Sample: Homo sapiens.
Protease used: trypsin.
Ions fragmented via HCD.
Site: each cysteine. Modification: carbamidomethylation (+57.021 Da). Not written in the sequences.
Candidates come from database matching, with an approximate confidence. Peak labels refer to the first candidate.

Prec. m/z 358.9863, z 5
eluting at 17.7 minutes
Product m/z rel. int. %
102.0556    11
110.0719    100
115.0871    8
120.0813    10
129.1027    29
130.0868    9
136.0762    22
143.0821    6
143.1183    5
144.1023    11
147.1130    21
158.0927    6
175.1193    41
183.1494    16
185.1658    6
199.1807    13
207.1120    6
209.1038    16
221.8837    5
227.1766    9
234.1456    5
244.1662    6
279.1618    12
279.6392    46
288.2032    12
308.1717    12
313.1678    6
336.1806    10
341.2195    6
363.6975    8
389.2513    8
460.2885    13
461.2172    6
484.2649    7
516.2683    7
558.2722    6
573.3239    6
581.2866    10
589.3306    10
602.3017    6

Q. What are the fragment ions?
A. 102.06 = imm E; 110.07 = imm H; 158.09 = y1-NH3; 175.12 = y1; 209.10 = b2; 288.20 = y2; 308.17 = b3; 363.70 = y6²⁺; 389.25 = y3; 460.29 = y4; 516.27 = b5; 589.33 = y5

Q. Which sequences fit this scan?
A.
- AHVAHHPISDHEATLR	high, 99%

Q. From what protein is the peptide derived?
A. HLA class I histocompatibility antigen, alpha chain F (HLA-F, P30511), residues 208 to 223.

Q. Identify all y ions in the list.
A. y1, y2, y3, y4, y5 and y6.

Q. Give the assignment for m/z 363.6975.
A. The peak at m/z 363.6975 comes from y6²⁺, that is, the last 6 residues (HEATLR), charge 2+.